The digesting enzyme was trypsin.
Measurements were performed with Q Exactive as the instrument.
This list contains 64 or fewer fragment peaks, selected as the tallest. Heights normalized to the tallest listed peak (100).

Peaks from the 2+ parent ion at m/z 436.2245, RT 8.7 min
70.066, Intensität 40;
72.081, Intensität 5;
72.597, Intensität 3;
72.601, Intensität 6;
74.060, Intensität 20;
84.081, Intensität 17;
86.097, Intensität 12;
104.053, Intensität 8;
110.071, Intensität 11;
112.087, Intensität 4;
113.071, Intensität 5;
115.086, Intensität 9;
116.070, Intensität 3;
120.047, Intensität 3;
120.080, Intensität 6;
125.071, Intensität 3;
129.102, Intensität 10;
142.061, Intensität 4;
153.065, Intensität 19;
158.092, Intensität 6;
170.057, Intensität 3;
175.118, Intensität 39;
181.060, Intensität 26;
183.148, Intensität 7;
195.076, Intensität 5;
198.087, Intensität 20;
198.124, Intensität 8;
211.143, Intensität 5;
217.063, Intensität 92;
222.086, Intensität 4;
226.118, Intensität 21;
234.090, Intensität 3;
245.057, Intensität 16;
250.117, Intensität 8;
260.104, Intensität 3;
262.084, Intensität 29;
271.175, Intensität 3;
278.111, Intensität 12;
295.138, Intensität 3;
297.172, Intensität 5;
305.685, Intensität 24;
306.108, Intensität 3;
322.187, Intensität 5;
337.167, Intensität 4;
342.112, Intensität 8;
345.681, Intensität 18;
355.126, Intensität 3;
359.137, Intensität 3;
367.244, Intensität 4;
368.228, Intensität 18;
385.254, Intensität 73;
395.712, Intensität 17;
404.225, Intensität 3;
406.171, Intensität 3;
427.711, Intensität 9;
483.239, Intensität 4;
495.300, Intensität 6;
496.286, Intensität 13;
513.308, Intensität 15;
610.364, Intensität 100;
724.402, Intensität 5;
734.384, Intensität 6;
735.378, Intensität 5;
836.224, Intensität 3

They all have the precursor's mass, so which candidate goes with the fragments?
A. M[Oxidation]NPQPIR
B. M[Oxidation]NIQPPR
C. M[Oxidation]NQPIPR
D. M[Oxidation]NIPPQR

Answer: A
The number of matched b and y ions is 8 for A, 5 for B, 6 for C and 5 for D.

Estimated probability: 99%
Assigned peaks: 70.066 imm. P | 86.097 imm. L/I | 104.053 imm. M | 112.087 imm. R-NH3 | 120.047 a1 | 158.092 y1-NH3 | 175.118 y1 | 183.148 PI-CO internal | 198.087 b2-CH4SO | 198.124 PQ-CO internal | 211.143 PI internal | 226.118 PQ internal | 234.090 a2 | 245.057 b2-NH3 | 262.084 b2 | 271.175 y2-NH3 | 295.138 b3-CH4SO | 297.172 y5-NH3^2 | 305.685 y5^2 | 342.112 b3-NH3 | 359.137 b3 | 367.244 y3-H2O | 368.228 y3-NH3 | 385.254 y3 | 404.225 precursor-CH4SO^2 | 427.711 precursor-NH3^2 | 495.300 y4-H2O | 496.286 y4-NH3 | 513.308 y4 | 610.364 y5 | 724.402 y6